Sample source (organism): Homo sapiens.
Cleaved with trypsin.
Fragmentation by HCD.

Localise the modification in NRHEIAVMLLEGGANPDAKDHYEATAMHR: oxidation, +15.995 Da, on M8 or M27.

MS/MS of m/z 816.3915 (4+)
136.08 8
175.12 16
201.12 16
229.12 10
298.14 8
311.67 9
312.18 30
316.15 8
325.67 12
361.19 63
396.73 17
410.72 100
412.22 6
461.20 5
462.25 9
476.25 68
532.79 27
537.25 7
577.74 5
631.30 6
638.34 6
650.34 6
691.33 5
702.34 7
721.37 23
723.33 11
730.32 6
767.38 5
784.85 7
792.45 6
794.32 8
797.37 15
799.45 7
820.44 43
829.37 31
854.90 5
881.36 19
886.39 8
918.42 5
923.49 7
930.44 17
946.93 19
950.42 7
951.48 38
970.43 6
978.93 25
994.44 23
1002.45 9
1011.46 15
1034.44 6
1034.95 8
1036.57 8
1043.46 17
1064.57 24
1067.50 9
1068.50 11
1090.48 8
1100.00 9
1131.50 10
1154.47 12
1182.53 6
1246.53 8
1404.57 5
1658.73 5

The modification is assigned to M27: NRHEIAVMLLEGGANPDAKDHYEATAM(+15.99)HR. Ion(s) b8^2 at 476.25, y14^2 at 829.37 and b8 at 951.48: match for M27, no match for M8.

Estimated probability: 99%
Labelled peaks: 136.08 (immonium Y), 175.12 (y1), 312.18 (y2), 316.15 (y5^2), 325.67 (b5^2), 361.19 (b6^2), 410.72 (b7^2), 412.22 (int PDAK), 476.25 (b8^2), 532.79 (b9^2), 537.25 (b4), 631.30 (y5), 638.34 (y6-64), 650.34 (b5), 691.33 (y12-64^2), 702.34 (y6), 721.37 (b6), 723.33 (y12^2), 767.38 (y7-64), 792.45 (a7), 797.37 (y14-64^2), 820.44 (b7), 829.37 (y14^2), 886.39 (y15^2), 918.42 (y17-64^2), 923.49 (a8), 930.44 (y8-64), 946.93 (y18-64^2), 950.42 (y17^2), 951.48 (b8), 970.43 (y18-17^2), 978.93 (y18^2), 994.44 (y8), 1011.46 (y19-64^2), 1034.44 (y19-18^2), 1034.95 (y19-17^2), 1036.57 (a9), 1043.46 (y19^2), 1064.57 (b9), 1067.50 (y9-64), 1068.50 (y9-64 13C), 1100.00 (y20^2), 1131.50 (y9), 1182.53 (y10-64), 1246.53 (y10)
Another precursor seems to contribute: DLSYC(+57.02)LSGM(+15.99)YDHR/2 at m/z 816.84, with 229.12 (b2), 794.32 (y6), 881.36 (y7), 1154.47 (y9), 1404.57 (y11)